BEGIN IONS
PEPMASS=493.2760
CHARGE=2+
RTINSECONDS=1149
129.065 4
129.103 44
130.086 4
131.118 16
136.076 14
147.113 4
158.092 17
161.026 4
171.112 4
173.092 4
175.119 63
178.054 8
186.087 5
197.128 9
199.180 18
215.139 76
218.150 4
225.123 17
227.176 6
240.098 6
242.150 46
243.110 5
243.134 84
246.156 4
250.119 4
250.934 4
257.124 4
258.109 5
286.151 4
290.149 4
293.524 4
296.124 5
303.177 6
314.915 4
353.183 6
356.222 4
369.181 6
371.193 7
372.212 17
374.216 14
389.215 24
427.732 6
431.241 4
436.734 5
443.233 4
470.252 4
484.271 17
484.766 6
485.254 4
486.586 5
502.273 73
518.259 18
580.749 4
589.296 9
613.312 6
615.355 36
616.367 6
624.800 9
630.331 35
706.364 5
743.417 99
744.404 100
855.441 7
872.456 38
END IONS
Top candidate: IELQQAQR - very strong
Molecular formula: C41H72N14O14
Calculated monoisotopic mass: 984.5352 Da
Precursor mass error: +2.2 ppm
Intensity explained: 61%
Backbone bonds with an ion: 7 of 7
Source protein: AAA ATPase domain-containing protein (DDB_G0289047, Q54I27)
Precursor neutral mass: 984.537 Da
Labelled peaks:
158.092: y1-NH3
175.119: y1
215.139: a2
225.123: b2-H2O
242.150: internal LQ
243.134: b2
257.124: internal QQ
286.151: y2-NH3
303.177: y2
353.183: internal ELQ-H2O
356.222: b3
371.193: internal ELQ
372.212: y6++
374.216: y3
427.732: y7-H2O++
436.734: y7++
484.271: b4
484.766: precursor-NH3++
502.273: y4
613.312: y5-NH3
630.331: y5
743.417: y6
855.441: y7-NH3
872.456: y7

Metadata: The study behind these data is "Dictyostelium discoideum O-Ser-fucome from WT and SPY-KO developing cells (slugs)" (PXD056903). Taxon: Dictyostelium discoideum. Conditions of this sample: strain: AX3; genotype: wild type; treatment: immunoprecipitation with anti-O-Ser-fucose antibody; extract: anti-FOS immunoprecipitate. Digested with trypsin. Precursors were fragmented using HCD; instrument: Q Exactive Plus.